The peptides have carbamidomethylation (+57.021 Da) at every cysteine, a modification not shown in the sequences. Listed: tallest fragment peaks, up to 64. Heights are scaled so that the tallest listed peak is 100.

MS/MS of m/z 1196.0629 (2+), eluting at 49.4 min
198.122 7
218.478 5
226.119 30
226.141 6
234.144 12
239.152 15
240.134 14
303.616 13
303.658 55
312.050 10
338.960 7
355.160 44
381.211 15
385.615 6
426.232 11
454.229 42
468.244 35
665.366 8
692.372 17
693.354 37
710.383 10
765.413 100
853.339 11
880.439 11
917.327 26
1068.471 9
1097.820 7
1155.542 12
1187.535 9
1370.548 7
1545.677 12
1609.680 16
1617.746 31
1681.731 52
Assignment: QKPQEVPQENGM[Oxidation]EDPSISFSK
Conf.: probable
Theoretical neutral mass: 2390.1060 Da | Share of listed intensity explained: 66% | Source protein: Nucleolar protein 56 (NOP56, O00567) | Protein's organism: Homo sapiens | Neutral mass: 2390.111 Da | Residues the ladder does not order: Q1-V6, P7-E13, P15-I17, S20-K21
Annotated peaks:
198.122 7 internal PQ-CO
218.478 5 ?
226.119 30 internal PQ
226.141 6 ?
234.144 12 y2
239.152 15 b2-H2O
240.134 14 b2-NH3
303.616 13 ?
303.658 55 ?
312.050 10 ?
338.960 7 ?
355.160 44 internal PQE
381.211 15 y3
385.615 6 ?
426.232 11 ?
454.229 42 internal PQEV
468.244 35 y4
665.366 8 ?
692.372 17 b6-H2O
693.354 37 b6-NH3
710.383 10 b6
765.413 100 y7
853.339 11 ?
880.439 11 y8
917.327 26 ?
1068.471 9 ?
1097.820 7 ?
1155.542 12 ?
1187.535 9 parent-NH3++
1370.548 7 ?
1545.677 12 ?
1609.680 16 b14-NH3
1617.746 31 ?
1681.731 52 y15

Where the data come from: Organisms in this study: Caenorhabditis elegans and Homo sapiens. Proteolytic enzyme: trypsin. MS2 spectra: HCD, acquired on Q Exactive HF.